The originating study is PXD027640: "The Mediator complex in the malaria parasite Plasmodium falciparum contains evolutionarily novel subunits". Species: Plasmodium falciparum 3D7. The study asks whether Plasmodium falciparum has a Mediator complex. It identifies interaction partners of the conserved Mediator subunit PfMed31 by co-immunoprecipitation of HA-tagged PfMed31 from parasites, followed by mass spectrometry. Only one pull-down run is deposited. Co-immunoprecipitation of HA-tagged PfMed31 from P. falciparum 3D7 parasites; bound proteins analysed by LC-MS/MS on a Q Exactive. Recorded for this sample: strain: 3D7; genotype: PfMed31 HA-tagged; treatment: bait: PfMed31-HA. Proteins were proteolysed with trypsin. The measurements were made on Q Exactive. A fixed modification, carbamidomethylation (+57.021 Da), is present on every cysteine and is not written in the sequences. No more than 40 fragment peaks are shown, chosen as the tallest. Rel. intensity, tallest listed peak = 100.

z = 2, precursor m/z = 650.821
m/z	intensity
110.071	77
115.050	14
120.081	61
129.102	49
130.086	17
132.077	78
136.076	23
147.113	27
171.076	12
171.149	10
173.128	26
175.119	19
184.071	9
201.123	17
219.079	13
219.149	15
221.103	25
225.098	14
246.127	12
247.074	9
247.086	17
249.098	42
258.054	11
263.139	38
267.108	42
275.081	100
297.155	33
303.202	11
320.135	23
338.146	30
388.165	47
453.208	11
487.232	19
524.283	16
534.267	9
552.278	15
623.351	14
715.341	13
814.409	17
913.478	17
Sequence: NCIVVIDSHPF (99%)
Monoisotopic mass: 1299.6282 Da; Bond coverage: 6 of 10; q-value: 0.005; Protein: 40S ribosomal protein S8 (PF3D7_1408600, Q8IM10); Protein positions: 99-109; Protein's organism: Plasmodium falciparum; Neutral mass: 1299.627 Da; Cleavage: one end was not made by the enzyme
Fragment matches: 275.081 [b2], 110.071 [immonium H], 120.081 [immonium F], 388.165 [b3], 263.139 [y2], 487.232 [b4], 247.086 [a2], 913.478 [y8], 814.409 [b7], 715.341 [y6], 258.054 [b2-NH3], 453.208 [internal IDSH]